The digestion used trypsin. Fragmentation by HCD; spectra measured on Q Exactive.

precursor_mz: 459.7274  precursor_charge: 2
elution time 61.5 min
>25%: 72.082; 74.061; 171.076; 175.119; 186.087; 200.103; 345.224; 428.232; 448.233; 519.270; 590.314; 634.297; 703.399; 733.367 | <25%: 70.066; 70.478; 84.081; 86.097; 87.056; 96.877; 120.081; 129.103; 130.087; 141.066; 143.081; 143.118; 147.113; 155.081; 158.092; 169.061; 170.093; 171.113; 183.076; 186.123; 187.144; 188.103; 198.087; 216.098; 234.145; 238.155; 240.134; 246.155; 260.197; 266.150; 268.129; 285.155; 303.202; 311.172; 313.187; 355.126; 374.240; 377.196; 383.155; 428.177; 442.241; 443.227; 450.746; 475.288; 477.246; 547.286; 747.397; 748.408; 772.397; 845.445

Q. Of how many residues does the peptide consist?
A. Its length is 9 residues.

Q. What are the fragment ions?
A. 175.119 [y1]; 246.155 [y2]; 377.196 [y3]; 448.233 [y4]; 519.270 [y5]; 634.297 [y6]; 733.367 [y7]; 186.087 [b2]; 285.155 [b3]; 169.061 [b2-17]; 268.129 [b3-17]; 383.155 [b4-17]; 158.092 [a2]; 72.082 [immonium V]; 87.056 [immonium N]

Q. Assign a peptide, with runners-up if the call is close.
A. ANVDAAMAR
Match probability: 99%

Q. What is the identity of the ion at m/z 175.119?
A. At m/z 175.119: y1, corresponding to the last residue (R), charge 1+.

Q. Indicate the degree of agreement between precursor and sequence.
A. Theoretical m/z 459.7267; mass error +1.5 ppm.